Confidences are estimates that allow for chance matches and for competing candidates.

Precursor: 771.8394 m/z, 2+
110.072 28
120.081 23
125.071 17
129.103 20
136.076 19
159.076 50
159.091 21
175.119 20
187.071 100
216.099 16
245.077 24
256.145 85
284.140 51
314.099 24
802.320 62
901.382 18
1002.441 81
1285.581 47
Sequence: DAAPWTVMC[Carbamidomethyl]SYNK
Match probability: 0.90
Could also be: nothing close
Error: -0.0 ppm; Share of listed intensity explained: 78%; Cleavages seen: 5 of 12; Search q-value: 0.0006; Residues whose order the peaks leave open: D1-A2, P4-W5, M8-K13
Peaks accounted for:
110.072 28 none
120.081 23 none
125.071 17 none
129.103 20 y1-H2O
136.076 19 imm. Y
159.076 50 a2
159.091 21 imm. W
175.119 20 none
187.071 100 b2
216.099 16 none
245.077 24 none
256.145 85 int PW-CO
284.140 51 int PW
314.099 24 none
802.320 62 y6
901.382 18 y7
1002.441 81 y8
1285.581 47 y10

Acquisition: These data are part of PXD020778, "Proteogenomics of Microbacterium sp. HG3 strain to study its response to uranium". Sample species: Microbacterium sp. Conditions of this sample: strain: HG3. Cleaved with trypsin. The data come from Q Exactive HF.